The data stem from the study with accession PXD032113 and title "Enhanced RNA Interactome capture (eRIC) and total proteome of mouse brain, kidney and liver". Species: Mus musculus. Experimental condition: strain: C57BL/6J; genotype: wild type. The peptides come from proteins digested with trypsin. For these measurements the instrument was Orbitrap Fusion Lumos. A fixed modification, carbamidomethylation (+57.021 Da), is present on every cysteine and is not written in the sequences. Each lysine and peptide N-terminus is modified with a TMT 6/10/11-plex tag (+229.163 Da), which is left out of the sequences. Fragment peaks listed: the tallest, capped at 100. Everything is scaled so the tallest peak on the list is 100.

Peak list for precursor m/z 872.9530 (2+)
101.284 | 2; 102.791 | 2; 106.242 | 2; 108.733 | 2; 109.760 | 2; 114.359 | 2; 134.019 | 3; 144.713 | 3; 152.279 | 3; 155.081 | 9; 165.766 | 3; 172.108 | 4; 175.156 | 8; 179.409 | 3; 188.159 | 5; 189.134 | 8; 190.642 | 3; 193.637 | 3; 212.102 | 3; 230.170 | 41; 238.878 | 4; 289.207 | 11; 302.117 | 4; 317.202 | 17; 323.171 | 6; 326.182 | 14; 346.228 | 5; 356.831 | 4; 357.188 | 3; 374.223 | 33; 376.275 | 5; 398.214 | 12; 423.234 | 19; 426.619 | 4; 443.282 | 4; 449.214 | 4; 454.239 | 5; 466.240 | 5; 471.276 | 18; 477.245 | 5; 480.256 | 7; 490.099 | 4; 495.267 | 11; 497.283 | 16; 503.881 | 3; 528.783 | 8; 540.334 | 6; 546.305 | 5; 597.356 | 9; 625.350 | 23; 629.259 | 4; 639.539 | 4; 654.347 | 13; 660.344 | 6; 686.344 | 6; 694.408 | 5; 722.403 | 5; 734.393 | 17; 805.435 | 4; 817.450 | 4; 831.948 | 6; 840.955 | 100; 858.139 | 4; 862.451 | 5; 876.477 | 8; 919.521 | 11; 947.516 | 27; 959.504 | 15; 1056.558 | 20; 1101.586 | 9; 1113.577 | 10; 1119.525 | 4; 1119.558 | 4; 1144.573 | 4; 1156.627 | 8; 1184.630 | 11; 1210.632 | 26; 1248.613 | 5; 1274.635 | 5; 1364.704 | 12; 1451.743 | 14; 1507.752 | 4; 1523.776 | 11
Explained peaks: y1 +R[Methyl] (189.134); y5 (497.283); y14 (1274.635); y15++ +P (686.344); b1 +S (317.202); b2 +G (374.223); b3 +P (471.276); b5 +PG (625.350); b6 +P (722.403); b8 +PG (876.477); b9 +A (947.516); b11 +PG (1101.586); b12 +M[Oxidation] (1248.613); y1-NH3 (172.108); y5-NH3 (480.256); y8-CH4SO (734.393); y9-CH4SO (805.435); y10-CH4SO (862.451); y11-CH4SO (959.504); y12-CH4SO (1056.558); y13-CH4SO (1113.577); y14-CH4SO (1210.632); y15-CH4SO++ (654.347); y16-CH4SO (1364.704); b12-CH4SO (1184.630); a1 (289.207); a2 (346.228); a3 (443.282); a5 (597.356); a6 (694.408); a9 (919.521); prec-CH4SO++ (840.955); internal PGG (212.102); internal PGM[Oxidation] (302.117); internal PPGA (323.171); internal PGPPGA (477.245); tag ion (230.170)
Ranked matches:
  SGPPGPPGAPGM[Oxidation]PPGGR[Methyl] (tentative)
  SGPPGPPGAP[Oxidation]GMPPGGR[Methyl] (doubtful)
These differ only in where the modification sits.
Protein: Far upstream element-binding protein 2 (Khsrp, Q3U0V1) | Organism: Mus musculus